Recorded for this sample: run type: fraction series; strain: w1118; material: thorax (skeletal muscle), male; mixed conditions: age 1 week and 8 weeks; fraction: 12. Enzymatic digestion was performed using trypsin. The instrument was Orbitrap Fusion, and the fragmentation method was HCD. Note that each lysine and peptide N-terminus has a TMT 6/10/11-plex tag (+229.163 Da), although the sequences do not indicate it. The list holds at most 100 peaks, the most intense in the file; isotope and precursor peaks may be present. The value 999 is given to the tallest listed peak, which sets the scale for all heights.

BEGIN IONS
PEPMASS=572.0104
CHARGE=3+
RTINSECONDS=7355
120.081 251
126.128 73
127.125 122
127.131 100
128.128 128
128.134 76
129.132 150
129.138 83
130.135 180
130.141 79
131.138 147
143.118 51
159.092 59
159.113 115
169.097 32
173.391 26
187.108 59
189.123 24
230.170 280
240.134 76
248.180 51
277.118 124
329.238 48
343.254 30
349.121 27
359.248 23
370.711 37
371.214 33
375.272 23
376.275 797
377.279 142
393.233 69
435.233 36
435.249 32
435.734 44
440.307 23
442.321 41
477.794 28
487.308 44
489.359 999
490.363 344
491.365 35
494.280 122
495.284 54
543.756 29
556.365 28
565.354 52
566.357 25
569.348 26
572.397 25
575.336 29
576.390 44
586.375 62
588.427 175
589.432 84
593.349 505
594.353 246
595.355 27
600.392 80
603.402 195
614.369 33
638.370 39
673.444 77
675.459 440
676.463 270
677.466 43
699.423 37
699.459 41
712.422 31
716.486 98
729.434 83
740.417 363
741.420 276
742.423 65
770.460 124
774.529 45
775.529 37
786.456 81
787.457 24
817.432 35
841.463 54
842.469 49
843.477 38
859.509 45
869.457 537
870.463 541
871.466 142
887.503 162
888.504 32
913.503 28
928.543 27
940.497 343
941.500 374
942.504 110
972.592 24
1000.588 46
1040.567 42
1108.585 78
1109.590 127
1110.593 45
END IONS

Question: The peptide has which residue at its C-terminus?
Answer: Lysine (K).

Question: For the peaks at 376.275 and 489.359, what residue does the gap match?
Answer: gap=113.084; residue=leucine or isoleucine (L/I); residue mass=113.084

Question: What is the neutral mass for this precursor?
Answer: It comes to 1713.009 Da, via (m/z − 1.00728) × 3.

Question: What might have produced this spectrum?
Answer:
1) YTVFEAVSVLK [secure]

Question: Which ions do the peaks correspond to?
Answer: y1 = 376.28, y2 = 489.36, y3 = 588.43, y4 = 675.46, y5 = 774.53, b1 = 393.23, b2 = 494.28, b3 = 593.35, b4 = 740.42, b5 = 869.46, b6 = 940.50, y1-NH3 = 359.25, b3-H2O = 575.34, b8-H2O = 1108.59, a3 = 565.35, a4 = 712.42, a5 = 841.46, internal-VS-CO = 159.11, internal-VS-H2O = 169.10, internal-VS = 187.11, internal-FE = 277.12, imm(F) = 120.08, whole tag = 230.17, tag reporter = 126.13, tag reporter = 127.13, tag reporter = 127.13, tag reporter = 128.13, tag reporter = 128.13, tag reporter = 129.13, tag reporter = 129.14, tag reporter = 130.14, tag reporter = 130.14, tag reporter = 131.14, y1 isotope = 377.28, y2 isotope = 490.36, y2 2nd isotope = 491.37, b2 isotope = 495.28, a3 isotope = 566.36, y3 isotope = 589.43, b3 isotope = 594.35, b3 2nd isotope = 595.36, y4 isotope = 676.46, y4 2nd isotope = 677.47, b4 isotope = 741.42, b4 2nd isotope = 742.42, y5 isotope = 775.53, a5 isotope = 842.47, a5 2nd isotope = 843.48, b5 isotope = 870.46, b5 2nd isotope = 871.47, b6 isotope = 941.50, b6 2nd isotope = 942.50

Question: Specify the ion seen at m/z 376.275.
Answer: m/z 376.275 is labelled y1, which refers to the last residue (K), charge 1+.

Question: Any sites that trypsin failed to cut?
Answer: Zero.